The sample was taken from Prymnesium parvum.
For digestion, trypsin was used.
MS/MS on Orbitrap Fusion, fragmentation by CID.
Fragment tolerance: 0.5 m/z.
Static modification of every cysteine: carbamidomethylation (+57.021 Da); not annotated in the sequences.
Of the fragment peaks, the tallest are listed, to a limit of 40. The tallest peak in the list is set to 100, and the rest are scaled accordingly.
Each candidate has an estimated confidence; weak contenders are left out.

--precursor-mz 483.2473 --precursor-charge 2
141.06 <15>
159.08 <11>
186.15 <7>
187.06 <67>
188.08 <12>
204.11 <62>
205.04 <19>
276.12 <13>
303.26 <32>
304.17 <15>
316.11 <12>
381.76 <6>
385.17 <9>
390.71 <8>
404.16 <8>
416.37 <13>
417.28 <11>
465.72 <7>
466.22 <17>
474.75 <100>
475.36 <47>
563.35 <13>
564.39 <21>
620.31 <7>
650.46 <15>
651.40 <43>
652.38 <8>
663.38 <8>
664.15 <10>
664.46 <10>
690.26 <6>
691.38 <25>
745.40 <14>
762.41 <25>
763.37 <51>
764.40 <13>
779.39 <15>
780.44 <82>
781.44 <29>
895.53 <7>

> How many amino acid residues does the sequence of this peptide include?
A total of 9 residues.

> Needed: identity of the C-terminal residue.
K = lysine.

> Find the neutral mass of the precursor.
Evaluating 2 × (m/z − 1.00728) gives 964.480 Da.

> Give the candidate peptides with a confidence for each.
* ADESFLVGK (99%)

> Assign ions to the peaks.
159.08 → a2
186.15 → y2-H2O
187.06 → b2
204.11 → y2
303.26 → y3
316.11 → b3
385.17 → b4-H2O
390.71 → y7²⁺
416.37 → y4
563.35 → y5
650.46 → y6
663.38 → b6
762.41 → b7
779.39 → y7

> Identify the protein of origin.
Pyruvate carboxylase (AB1Y20_000691, A0AB34K658), residues 89 to 97.

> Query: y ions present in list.
y2, y3, y4, y5, y6 and y7.